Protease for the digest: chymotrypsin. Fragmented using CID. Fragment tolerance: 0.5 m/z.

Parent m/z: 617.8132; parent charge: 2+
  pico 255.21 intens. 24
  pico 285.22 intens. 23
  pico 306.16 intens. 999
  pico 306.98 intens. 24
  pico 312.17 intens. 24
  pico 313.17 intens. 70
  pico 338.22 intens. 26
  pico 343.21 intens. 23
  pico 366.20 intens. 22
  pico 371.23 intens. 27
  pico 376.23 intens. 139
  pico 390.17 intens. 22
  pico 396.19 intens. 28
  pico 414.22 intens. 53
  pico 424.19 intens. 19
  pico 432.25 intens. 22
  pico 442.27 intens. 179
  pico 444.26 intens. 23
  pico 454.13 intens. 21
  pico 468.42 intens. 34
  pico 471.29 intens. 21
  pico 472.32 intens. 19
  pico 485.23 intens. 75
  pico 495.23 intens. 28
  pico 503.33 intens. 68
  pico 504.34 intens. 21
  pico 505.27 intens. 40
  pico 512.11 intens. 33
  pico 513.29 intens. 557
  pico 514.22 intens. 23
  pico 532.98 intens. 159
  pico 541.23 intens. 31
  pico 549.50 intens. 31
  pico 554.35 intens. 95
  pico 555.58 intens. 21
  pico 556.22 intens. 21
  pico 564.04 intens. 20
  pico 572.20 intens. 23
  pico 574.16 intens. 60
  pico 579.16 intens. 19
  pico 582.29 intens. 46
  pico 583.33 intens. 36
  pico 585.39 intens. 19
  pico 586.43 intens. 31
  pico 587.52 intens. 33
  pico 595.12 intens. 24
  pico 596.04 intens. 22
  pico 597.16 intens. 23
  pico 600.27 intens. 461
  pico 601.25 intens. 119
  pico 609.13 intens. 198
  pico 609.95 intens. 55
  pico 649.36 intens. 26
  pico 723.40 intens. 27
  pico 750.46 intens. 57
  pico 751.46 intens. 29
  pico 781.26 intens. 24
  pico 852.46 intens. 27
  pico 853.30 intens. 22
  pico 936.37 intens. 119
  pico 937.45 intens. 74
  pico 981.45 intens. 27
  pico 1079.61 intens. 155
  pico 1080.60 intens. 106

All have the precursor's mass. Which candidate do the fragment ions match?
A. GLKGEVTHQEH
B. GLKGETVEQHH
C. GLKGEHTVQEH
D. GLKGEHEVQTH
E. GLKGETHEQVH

(E)
Matching b and y ions: 8 for A, 10 for B, 10 for C, 9 for D and 12 for E.

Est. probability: 99%
Annotation: {"y(2)": 255.21, "y(4)": 512.11, "y(5)": 649.36, "y(6)": 750.46, "y(8)": 936.37, "y(9) 2+": 532.98, "b(5)": 485.23, "b(6)": 586.43, "b(7)": 723.40, "b(8)": 852.46, "b(10)": 1079.61, "y(3)-NH3": 366.20, "y(4)-NH3": 495.23, "b(4)-H2O": 338.22, "y(6) 13C": 751.46, "y(8) 13C": 937.45, "b(10) 13C": 1080.60}